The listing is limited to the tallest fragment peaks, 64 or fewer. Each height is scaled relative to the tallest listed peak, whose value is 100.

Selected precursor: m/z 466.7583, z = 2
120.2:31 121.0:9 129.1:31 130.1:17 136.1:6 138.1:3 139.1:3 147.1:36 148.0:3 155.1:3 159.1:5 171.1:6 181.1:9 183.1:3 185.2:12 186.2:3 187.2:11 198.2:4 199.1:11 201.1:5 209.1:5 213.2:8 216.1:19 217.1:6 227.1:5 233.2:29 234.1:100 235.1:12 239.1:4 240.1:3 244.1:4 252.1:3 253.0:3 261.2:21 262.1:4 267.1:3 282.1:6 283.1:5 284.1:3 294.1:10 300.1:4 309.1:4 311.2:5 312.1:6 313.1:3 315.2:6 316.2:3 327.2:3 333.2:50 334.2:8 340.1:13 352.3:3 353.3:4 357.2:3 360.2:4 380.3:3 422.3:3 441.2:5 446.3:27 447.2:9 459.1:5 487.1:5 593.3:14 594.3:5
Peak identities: y1 = 147.1, y2 = 234.1, y3 = 333.2, y4 = 446.3, y5 = 593.3, b2 = 227.1, b3 = 340.1, b4 = 487.1, y1-H2O = 129.1, y2-H2O = 216.1, y3-H2O = 315.2, b2-H2O = 209.1, a2 = 199.1, a3 = 312.1, immonium F = 120.2, y4 13C = 447.2, y5 13C = 594.3
Match: [Ammonia-loss]-QDLFIVSK (confident, 99%)
Calculated monoisotopic mass: 931.5015 Da
Error: +0.6 ppm
Matched intensity: 56%
Backbone bonds with an ion: 6 of 7
From protein: Aldo-keto reductase family 1 member B1 (Akr1b1, P45376)

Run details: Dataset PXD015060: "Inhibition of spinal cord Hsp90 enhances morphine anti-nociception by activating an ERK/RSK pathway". Biological source: Mus musculus. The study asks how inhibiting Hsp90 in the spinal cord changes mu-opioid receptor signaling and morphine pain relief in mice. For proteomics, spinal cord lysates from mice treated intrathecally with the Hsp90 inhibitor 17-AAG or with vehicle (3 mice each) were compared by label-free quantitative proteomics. Sample details: material: spinal cord lysate; extract: SDS-PAGE gel slice, in-gel trypsin digest. Data were collected on Orbitrap Fusion Lumos. MS2 resolution: low (0.5 m/z tolerance).